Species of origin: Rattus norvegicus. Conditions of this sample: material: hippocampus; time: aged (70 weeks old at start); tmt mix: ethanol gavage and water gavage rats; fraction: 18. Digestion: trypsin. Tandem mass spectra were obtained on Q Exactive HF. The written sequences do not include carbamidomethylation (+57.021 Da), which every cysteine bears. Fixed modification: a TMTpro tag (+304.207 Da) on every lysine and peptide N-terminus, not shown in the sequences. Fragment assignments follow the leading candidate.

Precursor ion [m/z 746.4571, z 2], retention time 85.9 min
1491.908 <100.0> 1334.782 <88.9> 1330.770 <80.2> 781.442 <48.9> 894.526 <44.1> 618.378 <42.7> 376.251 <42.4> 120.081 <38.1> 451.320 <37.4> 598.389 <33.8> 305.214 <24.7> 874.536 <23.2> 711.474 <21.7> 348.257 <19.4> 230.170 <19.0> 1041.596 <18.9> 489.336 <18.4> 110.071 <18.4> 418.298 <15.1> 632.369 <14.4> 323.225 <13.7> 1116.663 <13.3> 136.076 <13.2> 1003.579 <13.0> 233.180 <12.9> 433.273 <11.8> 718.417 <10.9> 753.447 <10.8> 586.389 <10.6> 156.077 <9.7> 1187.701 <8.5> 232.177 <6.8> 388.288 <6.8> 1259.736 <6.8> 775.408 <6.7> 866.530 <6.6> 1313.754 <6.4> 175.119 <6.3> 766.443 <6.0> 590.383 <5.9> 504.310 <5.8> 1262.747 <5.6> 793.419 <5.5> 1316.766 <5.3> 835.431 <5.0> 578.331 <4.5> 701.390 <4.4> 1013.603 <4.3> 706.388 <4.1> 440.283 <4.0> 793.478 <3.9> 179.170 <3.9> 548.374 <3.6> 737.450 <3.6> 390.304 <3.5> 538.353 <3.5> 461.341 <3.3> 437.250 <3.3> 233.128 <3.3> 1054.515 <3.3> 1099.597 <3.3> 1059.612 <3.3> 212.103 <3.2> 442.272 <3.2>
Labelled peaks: Imm-F at 120.081, Imm-Y at 136.076, whole tag at 305.214, a1 at 348.257, b1 at 376.251, y1 at 451.320, a2 at 461.341, b2 at 489.336, a3 at 590.383, y2 at 598.389, b3 at 618.378, y3 at 711.474, precursor-H2O(2+) at 737.450, a4 at 753.447, b4 at 781.442, a5 at 866.530, y4 at 874.536, b5 at 894.526, y5 at 1003.579, a6 at 1013.603, b6 at 1041.596, y6 at 1116.663, precursor at 1491.908
Peptide call: ALEYIFK (confidence 0.95); alternatively ALEYLFK (confidence 0.05)
The sequence fits with Ile and with Leu.
Chemical formula: C60[13C]14H116N10[15N]4O17 | Calculated mass: 1490.8994 Da | Error: +0.2 ppm | Bond coverage: 6 of 6 | Measured neutral mass: 1490.900 Da | Order not shown by the fragments: none